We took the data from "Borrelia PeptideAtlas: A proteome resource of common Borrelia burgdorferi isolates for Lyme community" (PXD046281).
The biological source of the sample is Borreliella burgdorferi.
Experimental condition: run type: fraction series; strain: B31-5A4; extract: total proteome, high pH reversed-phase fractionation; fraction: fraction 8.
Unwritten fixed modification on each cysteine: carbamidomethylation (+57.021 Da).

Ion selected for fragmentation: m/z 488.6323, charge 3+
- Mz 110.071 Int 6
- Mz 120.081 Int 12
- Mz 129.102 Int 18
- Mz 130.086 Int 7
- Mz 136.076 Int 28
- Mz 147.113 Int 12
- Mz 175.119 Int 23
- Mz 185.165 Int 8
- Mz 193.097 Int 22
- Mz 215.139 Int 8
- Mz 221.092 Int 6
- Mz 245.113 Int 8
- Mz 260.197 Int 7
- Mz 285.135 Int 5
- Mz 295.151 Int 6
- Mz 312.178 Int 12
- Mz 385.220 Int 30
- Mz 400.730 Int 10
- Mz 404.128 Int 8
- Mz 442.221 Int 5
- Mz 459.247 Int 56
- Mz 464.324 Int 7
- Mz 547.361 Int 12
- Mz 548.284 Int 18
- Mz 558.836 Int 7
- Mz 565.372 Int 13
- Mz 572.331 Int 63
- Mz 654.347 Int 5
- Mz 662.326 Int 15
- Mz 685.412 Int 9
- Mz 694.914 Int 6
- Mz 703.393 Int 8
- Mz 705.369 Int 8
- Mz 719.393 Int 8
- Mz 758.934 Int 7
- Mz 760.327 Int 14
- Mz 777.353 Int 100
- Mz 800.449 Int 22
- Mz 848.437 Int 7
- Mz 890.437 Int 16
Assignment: (+42.01)-IM(+15.99)RILYRLSLK
Certainty: confident
Monoisotopic mass: 1462.8694 Da
Precursor error: +3.9 ppm
Peak identities: y1 (147.113) | y2 (260.197) | b3 (459.247) | b4 (572.331) | b5 (685.412) | b6 (848.437) | y1-18 (129.102) | y1-17 (130.086) | b2-18 (285.135) | b3-17 (442.221) | imm Y (136.076)